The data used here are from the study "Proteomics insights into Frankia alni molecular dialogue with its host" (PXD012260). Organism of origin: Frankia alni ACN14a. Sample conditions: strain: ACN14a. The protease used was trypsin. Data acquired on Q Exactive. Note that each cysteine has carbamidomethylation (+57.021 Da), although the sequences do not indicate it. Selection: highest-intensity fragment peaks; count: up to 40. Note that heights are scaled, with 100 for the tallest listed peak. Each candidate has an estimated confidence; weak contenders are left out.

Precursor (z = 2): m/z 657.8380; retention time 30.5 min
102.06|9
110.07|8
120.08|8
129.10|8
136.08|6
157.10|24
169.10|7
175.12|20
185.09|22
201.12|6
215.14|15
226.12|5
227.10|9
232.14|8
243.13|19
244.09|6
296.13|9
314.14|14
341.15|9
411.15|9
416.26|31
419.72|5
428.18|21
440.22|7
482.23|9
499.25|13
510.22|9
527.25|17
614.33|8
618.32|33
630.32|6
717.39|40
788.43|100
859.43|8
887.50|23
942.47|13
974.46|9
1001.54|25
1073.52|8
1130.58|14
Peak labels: 175.12 (y1 +R) | 416.26 (y4 +GAL) | 618.32 (y6 +SD) | 717.39 (y7 +V) | 788.43 (y8 +A) | 887.50 (y9 +V) | 1001.54 (y10 +N) | 1130.58 (y11 +E) | 614.33 (y12++ +P) | 185.09 (b2 +SP) | 314.14 (b3 +E) | 428.18 (b4 +N) | 527.25 (b5 +V) | 296.13 (b3-H2O) | 411.15 (b4-NH3) | 510.22 (b5-NH3) | 157.10 (a2) | 499.25 (a5) | 227.10 (internal PE) | 244.09 (internal EN) | 341.15 (internal PEN) | 440.22 (internal PENV) | 102.06 (immonium E)
Candidate peptides:
1. SPENVAVSDGALR	secure
PTMs: none; Elemental formula: C54H91N17O21; Monoisotopic mass: 1313.6575 Da; Mass error: +3.0 ppm; Matched intensity: 76%; Cleavages seen: 9 of 12; Protein: GH16 domain-containing protein (FRAAL6120, Q0RCT0)